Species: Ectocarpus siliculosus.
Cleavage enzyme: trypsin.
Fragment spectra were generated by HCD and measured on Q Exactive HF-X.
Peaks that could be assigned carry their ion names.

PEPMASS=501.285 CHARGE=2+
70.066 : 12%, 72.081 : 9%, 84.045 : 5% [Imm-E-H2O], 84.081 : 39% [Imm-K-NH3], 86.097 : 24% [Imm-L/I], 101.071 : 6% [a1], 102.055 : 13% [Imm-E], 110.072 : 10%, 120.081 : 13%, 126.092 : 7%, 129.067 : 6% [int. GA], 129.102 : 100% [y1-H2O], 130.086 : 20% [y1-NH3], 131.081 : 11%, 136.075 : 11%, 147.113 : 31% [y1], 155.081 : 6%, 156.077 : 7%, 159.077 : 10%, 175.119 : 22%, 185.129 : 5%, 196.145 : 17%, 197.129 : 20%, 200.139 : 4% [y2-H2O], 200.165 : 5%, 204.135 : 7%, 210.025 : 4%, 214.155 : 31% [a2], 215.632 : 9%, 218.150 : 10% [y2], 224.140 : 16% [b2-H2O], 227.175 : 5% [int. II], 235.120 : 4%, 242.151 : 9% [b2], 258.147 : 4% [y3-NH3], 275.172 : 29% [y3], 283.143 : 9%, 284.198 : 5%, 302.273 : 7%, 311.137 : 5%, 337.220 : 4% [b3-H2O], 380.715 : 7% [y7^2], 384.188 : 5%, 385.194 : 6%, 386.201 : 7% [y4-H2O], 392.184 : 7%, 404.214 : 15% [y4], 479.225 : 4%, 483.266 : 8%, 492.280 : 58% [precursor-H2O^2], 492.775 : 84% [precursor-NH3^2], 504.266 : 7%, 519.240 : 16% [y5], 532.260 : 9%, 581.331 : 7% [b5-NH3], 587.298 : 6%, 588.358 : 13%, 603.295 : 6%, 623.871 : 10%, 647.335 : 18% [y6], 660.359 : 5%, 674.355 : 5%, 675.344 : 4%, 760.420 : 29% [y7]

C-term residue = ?
K, that is, lysine.

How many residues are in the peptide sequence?
9 residues long.

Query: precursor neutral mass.
The calculation (m/z − 1.00728) × 2 returns 1000.555 Da.

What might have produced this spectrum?
QIIKDEGAK
Est. probability: 99%
Other possibilities: nothing close

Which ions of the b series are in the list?
b2.

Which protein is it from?
Uncharacterized protein (Esi_0046_0111, D7G1Z4), residues 244 to 252.

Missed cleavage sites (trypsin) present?
It contains 1, located after K4.

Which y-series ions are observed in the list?
y1, y2, y3, y4, y5, y6 and y7.